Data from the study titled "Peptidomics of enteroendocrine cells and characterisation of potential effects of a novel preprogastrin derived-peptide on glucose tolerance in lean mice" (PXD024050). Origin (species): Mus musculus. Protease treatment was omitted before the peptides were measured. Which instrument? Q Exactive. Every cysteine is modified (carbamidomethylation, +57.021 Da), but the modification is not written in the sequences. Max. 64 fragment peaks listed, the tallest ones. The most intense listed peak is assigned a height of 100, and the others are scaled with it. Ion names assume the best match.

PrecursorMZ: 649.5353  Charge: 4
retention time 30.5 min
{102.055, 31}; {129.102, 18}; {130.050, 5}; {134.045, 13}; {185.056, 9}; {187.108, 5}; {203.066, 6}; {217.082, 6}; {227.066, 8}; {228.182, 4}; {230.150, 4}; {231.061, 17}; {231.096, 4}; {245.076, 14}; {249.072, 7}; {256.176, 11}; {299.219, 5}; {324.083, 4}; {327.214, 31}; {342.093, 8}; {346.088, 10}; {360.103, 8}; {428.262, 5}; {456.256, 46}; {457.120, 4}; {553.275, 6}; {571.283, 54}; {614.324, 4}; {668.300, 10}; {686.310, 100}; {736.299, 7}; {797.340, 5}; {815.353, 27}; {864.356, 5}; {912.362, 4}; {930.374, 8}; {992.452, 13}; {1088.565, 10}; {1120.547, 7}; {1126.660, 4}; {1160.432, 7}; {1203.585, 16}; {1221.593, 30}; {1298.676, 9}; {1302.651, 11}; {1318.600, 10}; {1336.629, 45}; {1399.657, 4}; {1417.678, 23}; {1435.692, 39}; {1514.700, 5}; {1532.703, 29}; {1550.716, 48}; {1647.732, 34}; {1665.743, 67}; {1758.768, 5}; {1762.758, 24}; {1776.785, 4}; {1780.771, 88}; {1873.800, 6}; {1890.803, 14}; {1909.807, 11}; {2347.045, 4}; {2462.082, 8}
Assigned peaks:
- 102.06: immonium E
- 134.05: y1
- 217.08: int DT
- 227.07: int ED-H2O
- 228.18: a2
- 230.15: int TK
- 231.06: y2-H2O
- 231.10: int TE
- 245.08: int ED
- 249.07: y2
- 256.18: b2
- 299.22: a3
- 327.21: b3
- 346.09: int DDD
- 360.10: y3-H2O
- 428.26: a4
- 456.26: b4
- 553.28: b5-H2O
- 571.28: b5
- 668.30: b6-H2O
- 686.31: b6
- 736.30: y6
- 797.34: b7-H2O
- 815.35: b7
- 864.36: y7
- 912.36: b8-H2O
- 930.37: b8
- 992.45: y8
- 1120.55: y9
- 1160.43: b10
- 1203.59: y10-H2O
- 1221.59: y10
- 1318.60: y11-H2O
- 1336.63: y11
- 1417.68: y12-H2O
- 1435.69: y12
- 1532.70: y13-H2O
- 1550.72: y13
- 1647.73: y14-H2O
- 1665.74: y14
- 1762.76: y15-H2O
- 1780.77: y15
- 1909.81: y16
- 2347.05: b20
- 2462.08: b21
Assignment: RVAEDDEDDDVDTKKQKTEEDD [confident, 99%]
Theoretical neutral mass: 2594.1104 Da
Error: +0.7 ppm
Bonds covered: 17 of 21
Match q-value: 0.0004
Observed mass: 2594.112 Da